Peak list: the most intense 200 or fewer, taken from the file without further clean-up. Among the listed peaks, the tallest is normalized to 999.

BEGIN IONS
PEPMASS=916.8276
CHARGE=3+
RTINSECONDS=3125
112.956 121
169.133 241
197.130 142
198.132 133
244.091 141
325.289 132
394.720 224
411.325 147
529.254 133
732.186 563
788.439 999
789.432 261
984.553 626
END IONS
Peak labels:
788.439,y8
394.720,y8++
984.553,y10
169.133,int. PV-CO
197.130,int. PV
244.091,int. EN
Likeliest peptide: GEVDNLNGVIENVLIGQPVPVGTGMVK (tentative, 60%)

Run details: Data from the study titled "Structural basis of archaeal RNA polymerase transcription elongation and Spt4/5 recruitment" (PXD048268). Material from Pyrococcus furiosus was analysed. His-tag pulldown on MagneHis beads from lysed cells, acetone precipitation, SDS-PAGE with 23 gel slices, in-gel trypsin digestion, C18 nanoLC, Q Exactive HF DDA Top30; Mascot-merged results per lane. Experimental condition: material: His-tag affinity eluate from cell lysate; genotype: His-tagged rpoD (RNA polymerase subunit D); treatment: pulldown bait: His-tagged RNA polymerase; time: 12 hours growth; medium: half-strength SME with yeast extract, peptone, pyruvate; setting: 95 °C, anaerobic. Protease: trypsin. Instrument: Q Exactive HF.